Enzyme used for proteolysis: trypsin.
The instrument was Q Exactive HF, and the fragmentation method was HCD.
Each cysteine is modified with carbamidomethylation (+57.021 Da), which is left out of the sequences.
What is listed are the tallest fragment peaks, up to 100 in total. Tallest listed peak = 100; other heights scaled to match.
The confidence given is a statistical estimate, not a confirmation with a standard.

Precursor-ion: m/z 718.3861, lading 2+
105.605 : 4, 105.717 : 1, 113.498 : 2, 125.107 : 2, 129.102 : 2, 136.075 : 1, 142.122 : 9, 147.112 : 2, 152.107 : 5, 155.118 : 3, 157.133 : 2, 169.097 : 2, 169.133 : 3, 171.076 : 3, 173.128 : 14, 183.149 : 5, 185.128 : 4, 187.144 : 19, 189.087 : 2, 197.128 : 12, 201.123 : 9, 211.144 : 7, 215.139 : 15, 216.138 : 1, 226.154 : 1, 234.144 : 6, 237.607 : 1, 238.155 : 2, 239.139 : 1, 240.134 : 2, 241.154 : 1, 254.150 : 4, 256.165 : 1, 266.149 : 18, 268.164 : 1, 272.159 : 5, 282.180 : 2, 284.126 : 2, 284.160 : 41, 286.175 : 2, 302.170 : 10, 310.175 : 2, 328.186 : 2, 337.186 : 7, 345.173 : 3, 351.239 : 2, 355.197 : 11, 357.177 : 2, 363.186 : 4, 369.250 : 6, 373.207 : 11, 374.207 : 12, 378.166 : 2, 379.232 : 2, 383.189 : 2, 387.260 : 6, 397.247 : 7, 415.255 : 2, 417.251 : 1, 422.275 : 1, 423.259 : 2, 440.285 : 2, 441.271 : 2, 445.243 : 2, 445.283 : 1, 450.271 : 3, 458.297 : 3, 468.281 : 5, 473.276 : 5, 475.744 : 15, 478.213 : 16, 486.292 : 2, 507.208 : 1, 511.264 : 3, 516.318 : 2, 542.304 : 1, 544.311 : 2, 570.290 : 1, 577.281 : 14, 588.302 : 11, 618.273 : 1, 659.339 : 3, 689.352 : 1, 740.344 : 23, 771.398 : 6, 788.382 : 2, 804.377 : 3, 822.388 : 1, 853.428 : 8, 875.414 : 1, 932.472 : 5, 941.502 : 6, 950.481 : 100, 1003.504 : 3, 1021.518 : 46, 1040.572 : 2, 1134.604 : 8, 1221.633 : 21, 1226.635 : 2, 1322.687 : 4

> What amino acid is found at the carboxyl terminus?
Lysine, symbol K.

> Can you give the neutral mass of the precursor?
In daltons, 1434.758, from (m/z − 1.00728) × 2.

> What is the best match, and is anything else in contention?
LTSIAPLYVDESK
Confidence: 99%
Could also be: none

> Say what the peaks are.
y1-H2O 129.102
immonium Y 136.075
y1 147.112
internal IA-CO 157.133
internal AP 169.097
internal TS-H2O 171.076
internal SI-CO 173.128
internal IA 185.128
a2 187.144
internal TS 189.087
b2-H2O 197.128
internal SI 201.123
b2 215.139
y2 234.144
internal SIA-H2O 254.150
internal SIA 272.159
internal IAP 282.180
b3-H2O 284.160
b3 302.170
y3-H2O 345.173
y3 363.186
internal TSIA 373.207
internal PLY 374.207
internal YVD 378.166
a4 387.260
b4-H2O 397.247
b4 415.255
internal APLY 445.243
a5 458.297
b5-H2O 468.281
internal PLYV 473.276
y8²⁺ 475.744
y4 478.213
b5 486.292
internal YVDE 507.208
y9²⁺ 511.264
y5 577.281
internal PLYVD 588.302
y6 740.344
y7 853.428
y8-H2O 932.472
y8 950.481
y9-H2O 1003.504
y9 1021.518
y10 1134.604
y11 1221.633
y12 1322.687
Further peaks fit a co-eluting peptide: LPDAVGIPEEQLR/2 at m/z 718.89, with b2 211.144, y6 771.398, y8 941.502, y9 1040.572, y11 1226.635